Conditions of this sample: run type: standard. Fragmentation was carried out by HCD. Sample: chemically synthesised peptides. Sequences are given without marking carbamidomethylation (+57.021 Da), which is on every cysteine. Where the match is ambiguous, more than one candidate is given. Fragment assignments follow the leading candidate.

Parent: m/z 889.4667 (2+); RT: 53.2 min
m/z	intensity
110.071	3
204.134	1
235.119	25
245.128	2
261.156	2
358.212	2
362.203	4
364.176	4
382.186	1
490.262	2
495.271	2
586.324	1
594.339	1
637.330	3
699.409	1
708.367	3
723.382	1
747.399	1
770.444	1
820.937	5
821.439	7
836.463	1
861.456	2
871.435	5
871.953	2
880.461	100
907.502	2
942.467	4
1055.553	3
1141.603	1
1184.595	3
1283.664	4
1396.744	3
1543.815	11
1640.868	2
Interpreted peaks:
m/z 204.134: y2 +GK
m/z 261.156: y3 +G
m/z 362.203: y4 +T
m/z 490.262: y5 +Q
m/z 637.330: y6 +F
m/z 708.367: y7 +A
m/z 871.435: y8 +Y
m/z 942.467: y9 +A
m/z 1055.553: y10 +L
m/z 1184.595: y11 +E
m/z 1283.664: y12 +V
m/z 1396.744: y13 +I
m/z 1543.815: y14 +F
m/z 1640.868: y15 +P
m/z 820.937: y15 2+
m/z 235.119: b2 +HP
m/z 382.186: b3 +F
m/z 495.271: b4 +I
m/z 594.339: b5 +V
m/z 723.382: b6 +E
m/z 836.463: b7 +L
m/z 907.502: b8 +A
m/z 1141.603: b10 +YA
m/z 364.176: b3-H2O
m/z 880.461: parent-H2O 2+
m/z 245.128: int PF
m/z 358.212: int PFI
m/z 586.324: int PFIVE
m/z 699.409: int PFIVEL
m/z 110.071: immonium H
m/z 821.439: y15 2+ M+1
Proposed sequence: HPFIVELAYAFQTGGK - near certain, 99%
PTMs: none | Chemical formula: C85H124N20O22 | Intensity explained: 97% | Bond coverage: 14 of 15 | Residues whose order the peaks leave open: G15-K16